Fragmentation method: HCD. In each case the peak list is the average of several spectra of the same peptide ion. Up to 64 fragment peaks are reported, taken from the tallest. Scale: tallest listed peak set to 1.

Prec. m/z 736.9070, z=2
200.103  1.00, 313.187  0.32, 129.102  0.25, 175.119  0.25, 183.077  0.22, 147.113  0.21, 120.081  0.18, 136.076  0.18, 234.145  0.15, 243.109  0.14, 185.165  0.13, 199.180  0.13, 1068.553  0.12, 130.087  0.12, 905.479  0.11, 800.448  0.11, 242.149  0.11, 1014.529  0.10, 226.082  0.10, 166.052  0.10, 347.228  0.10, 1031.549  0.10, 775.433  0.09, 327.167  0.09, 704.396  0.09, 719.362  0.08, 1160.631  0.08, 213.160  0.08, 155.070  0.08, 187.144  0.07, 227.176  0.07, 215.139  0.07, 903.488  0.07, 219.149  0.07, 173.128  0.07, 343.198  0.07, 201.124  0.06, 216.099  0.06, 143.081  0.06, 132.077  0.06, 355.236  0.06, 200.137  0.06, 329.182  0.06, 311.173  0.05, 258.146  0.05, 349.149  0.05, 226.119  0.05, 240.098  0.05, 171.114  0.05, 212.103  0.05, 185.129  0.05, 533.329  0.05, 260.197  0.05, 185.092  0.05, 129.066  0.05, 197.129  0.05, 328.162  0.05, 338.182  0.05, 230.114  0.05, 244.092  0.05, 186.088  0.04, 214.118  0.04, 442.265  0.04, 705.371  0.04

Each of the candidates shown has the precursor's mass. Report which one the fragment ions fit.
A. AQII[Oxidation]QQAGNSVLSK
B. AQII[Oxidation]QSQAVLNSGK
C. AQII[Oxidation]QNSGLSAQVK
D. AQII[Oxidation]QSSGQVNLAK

Pick A, AQII[Oxidation]QQAGNSVLSK. b and y ions that find a matching peak: 12 for A, 7 for B, 7 for C and 7 for D.

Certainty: very strong, 99%
Peak identities: [(129.07, "int. AG"), (129.10, "y1-H2O+"), (130.09, "y1-NH3+"), (147.11, "y1+"), (173.13, "int. LS-CO"), (183.08, "b2-NH3+"), (185.17, "int. VL-CO"), (200.10, "b2+"), (201.12, "int. LS"), (213.16, "int. VL"), (234.15, "y2+"), (242.15, "int. QI"), (243.11, "int. AGN"), (258.15, "int. I[Oxidation]Q"), (313.19, "b3+"), (328.16, "int. QQA"), (347.23, "y3+"), (442.27, "b4+"), (533.33, "y5+"), (704.40, "y7+"), (775.43, "y8+"), (903.49, "y9+"), (1014.53, "y10-NH3+"), (1031.55, "y10+"), (1160.63, "y11+")]